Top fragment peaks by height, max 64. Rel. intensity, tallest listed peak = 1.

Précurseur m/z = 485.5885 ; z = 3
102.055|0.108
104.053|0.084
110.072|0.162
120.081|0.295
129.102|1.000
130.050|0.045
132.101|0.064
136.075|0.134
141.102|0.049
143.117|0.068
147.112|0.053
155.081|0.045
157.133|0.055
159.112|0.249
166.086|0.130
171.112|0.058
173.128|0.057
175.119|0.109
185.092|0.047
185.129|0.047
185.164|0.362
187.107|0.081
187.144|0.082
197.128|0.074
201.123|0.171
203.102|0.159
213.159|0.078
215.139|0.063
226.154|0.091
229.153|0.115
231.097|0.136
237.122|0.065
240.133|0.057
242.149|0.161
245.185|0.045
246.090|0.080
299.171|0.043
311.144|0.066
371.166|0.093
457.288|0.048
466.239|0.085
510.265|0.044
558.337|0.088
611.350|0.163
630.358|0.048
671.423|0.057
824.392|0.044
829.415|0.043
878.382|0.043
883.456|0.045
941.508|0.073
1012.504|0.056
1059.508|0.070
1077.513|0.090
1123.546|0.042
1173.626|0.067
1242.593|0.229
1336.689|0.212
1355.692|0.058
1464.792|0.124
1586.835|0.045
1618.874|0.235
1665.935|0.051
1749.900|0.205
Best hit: VITEEEKNFKAF
Assignment confidence: 0.99
Alternatives: -
Molecular formula: C67H103N15O21
Bond coverage: 7 of 11
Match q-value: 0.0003
Organism: Mus musculus
Measured neutral mass: 1453.744 Da
Residues the ladder does not order: T3-E4, E6-K7, N8-K10
Annotation: 185.164 a2, 120.081 imm. F, 1242.593 y10, 166.086 y1, 102.055 imm. E, 213.159 b2, 237.122 y2, 1355.692 y11, 1012.504 y8, 883.456 y7, 829.415 b7, 1123.546 y9-18

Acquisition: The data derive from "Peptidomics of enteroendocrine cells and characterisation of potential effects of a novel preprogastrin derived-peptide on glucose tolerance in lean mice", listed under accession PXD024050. The sample was sourced from Mus musculus. The experiment did not involve protease digestion of the sample. Which instrument? Q Exactive.